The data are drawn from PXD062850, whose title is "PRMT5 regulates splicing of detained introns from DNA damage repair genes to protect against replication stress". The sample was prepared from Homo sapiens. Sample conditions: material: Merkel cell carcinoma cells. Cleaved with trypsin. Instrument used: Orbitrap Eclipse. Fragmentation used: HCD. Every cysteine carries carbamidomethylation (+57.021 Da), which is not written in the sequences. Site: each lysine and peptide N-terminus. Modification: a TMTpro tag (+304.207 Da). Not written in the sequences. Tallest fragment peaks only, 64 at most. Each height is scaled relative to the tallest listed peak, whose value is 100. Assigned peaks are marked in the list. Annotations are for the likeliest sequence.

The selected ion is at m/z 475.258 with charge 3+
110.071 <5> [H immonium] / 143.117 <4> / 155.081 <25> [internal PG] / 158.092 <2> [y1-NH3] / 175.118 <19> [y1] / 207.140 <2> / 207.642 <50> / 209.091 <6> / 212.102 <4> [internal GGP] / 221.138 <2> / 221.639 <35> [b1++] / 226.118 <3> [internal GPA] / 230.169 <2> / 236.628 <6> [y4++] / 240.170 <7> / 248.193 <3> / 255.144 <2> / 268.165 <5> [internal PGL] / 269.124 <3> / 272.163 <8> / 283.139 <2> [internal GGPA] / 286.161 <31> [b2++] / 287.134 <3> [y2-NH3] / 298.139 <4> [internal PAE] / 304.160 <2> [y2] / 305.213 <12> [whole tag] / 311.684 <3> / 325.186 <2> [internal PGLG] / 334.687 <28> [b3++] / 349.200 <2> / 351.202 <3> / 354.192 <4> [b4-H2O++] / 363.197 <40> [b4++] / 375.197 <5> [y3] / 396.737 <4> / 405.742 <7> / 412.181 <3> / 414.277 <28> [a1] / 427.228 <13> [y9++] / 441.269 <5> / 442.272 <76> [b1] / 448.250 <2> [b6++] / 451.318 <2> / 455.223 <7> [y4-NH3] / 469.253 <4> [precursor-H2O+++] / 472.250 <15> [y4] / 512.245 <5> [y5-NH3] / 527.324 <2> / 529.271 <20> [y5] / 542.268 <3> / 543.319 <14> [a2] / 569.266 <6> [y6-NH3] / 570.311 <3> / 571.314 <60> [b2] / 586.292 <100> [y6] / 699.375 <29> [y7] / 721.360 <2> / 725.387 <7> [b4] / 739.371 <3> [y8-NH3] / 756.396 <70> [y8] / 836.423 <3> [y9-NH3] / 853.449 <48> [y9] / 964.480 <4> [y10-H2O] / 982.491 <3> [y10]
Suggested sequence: HEPGLGGPAER (99%)
Modifications: only the fixed ones
Elemental formula: C55[13C]7H99N17[15N]2O19
Monoisotopic mass: 1422.7540 Da
Matched intensity: 85%
Bond coverage: 10 of 10
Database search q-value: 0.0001
Protein: Telomeric repeat-binding factor 2 (TERF2, Q15554)
Organism: Homo sapiens